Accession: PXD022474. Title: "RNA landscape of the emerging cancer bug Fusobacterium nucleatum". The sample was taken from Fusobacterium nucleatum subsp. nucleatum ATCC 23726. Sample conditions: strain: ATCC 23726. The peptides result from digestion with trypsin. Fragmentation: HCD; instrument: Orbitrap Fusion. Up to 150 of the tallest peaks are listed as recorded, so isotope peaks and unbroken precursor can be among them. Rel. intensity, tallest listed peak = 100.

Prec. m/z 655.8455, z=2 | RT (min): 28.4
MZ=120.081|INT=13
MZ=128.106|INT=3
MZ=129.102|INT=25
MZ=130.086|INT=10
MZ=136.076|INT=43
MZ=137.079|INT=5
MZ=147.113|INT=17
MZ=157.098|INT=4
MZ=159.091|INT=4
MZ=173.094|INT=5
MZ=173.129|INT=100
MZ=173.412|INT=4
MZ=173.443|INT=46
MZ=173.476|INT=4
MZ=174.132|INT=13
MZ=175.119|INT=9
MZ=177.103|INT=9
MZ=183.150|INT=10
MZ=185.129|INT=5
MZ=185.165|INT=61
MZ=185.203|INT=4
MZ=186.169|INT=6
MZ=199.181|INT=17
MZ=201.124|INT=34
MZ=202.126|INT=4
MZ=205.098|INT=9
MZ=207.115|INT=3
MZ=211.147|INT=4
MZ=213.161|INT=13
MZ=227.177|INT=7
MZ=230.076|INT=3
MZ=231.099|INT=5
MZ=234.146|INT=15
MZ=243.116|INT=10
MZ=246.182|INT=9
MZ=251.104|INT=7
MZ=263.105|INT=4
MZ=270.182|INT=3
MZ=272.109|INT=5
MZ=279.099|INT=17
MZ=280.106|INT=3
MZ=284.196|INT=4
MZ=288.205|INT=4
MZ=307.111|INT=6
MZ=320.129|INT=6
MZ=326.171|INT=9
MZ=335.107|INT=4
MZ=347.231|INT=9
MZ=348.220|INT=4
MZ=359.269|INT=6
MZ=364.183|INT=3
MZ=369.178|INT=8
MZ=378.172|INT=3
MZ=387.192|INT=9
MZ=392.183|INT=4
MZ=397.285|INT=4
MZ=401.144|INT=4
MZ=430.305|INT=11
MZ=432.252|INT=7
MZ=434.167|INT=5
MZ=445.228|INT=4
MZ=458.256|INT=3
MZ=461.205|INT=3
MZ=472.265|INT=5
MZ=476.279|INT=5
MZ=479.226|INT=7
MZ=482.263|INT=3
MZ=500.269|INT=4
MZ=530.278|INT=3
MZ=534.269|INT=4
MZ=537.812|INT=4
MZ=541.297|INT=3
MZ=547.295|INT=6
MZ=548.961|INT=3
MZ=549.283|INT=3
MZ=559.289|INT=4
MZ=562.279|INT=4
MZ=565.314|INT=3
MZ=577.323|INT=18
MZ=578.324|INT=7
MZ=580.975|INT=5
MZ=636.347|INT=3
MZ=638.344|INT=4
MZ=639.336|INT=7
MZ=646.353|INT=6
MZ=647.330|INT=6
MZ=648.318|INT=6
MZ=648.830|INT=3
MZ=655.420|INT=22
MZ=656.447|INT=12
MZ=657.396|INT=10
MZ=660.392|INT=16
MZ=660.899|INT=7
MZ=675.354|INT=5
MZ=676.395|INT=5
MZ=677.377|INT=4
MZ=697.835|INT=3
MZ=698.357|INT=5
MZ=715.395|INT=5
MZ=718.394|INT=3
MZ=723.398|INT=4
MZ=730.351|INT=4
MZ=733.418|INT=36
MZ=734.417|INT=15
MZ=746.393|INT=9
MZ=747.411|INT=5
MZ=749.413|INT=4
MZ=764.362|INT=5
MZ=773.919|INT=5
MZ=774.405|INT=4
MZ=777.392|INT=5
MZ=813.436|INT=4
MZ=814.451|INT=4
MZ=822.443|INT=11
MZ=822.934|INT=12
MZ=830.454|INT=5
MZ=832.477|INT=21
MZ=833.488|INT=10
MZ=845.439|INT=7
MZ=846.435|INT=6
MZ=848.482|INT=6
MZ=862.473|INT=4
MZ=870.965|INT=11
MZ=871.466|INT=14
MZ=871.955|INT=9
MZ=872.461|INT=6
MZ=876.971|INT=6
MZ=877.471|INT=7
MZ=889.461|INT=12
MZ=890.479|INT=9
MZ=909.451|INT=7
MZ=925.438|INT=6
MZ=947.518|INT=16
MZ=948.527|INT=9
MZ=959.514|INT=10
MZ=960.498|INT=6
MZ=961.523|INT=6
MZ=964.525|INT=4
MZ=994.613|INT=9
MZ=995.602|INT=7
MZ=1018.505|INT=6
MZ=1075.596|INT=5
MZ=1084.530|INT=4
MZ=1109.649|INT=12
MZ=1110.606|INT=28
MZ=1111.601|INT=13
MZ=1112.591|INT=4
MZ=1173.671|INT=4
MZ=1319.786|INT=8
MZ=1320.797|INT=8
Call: SIYDVGVTEISK (prob. 99%)
Mods: none; Theoretical neutral mass: 1309.6765 Da; Precursor mass error: -0.1 ppm; Protein match: Urocanate hydratase (hutU, D5RDU2); Location: 413-424; Organism: Fusobacterium nucleatum; Residues whose order the peaks leave open: S1-I2
Explained peaks: 129.102 y1-H2O | 130.086 y1-NH3 | 136.076 imm. Y | 137.079 imm. Y isotope | 147.113 y1 | 173.129 a2 | 201.124 b2 | 202.126 b2 isotope | 234.146 y2 | 347.231 y3 | 364.183 b3 | 387.192 internal GVTE | 392.183 internal IYD | 458.256 y4-H2O | 461.205 b4-H2O | 476.279 y4 | 577.323 y5 | 578.324 y5 isotope | 647.330 parent-NH3(2+) | 676.395 y6 | 715.395 y7-H2O | 733.418 y7 | 734.417 y7 isotope | 814.451 y8-H2O | 832.477 y8 | 947.518 y9 | 948.527 y9 isotope